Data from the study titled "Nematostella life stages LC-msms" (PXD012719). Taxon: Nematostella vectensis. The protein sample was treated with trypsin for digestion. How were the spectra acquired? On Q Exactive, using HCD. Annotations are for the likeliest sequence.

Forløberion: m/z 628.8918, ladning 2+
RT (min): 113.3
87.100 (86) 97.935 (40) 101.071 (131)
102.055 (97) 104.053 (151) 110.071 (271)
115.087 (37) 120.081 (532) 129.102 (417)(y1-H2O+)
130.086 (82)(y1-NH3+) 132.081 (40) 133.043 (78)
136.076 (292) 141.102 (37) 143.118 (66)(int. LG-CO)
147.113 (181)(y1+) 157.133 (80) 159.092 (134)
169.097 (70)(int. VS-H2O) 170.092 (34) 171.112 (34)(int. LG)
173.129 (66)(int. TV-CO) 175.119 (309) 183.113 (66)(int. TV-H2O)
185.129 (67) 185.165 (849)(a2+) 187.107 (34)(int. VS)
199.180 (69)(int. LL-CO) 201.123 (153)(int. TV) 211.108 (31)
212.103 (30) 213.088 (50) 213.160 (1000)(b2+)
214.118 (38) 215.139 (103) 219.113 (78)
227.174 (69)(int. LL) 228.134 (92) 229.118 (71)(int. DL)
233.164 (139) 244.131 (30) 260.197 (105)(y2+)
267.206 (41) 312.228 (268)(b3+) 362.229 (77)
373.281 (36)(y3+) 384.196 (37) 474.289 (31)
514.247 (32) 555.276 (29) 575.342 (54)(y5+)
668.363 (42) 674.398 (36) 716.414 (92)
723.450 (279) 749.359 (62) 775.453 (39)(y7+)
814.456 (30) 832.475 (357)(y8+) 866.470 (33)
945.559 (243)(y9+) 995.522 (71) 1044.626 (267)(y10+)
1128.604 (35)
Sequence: IVVLGTVSDLLK
Conf.: 99%
Molecular formula: C58H105N13O17
Calculated monoisotopic mass: 1255.7751 Da
Error: -4.8 ppm
Explained intensity: 54%
Protein match: Guanine nucleotide exchange factor DBS (NEMVEDRAFT_v1g10632, A7SVF8)
Position in protein: 62-73
Species: Nematostella vectensis
Observed mass: 1255.769 Da
Stretches of unproven order: I1-V2, T6-V7, S8-D9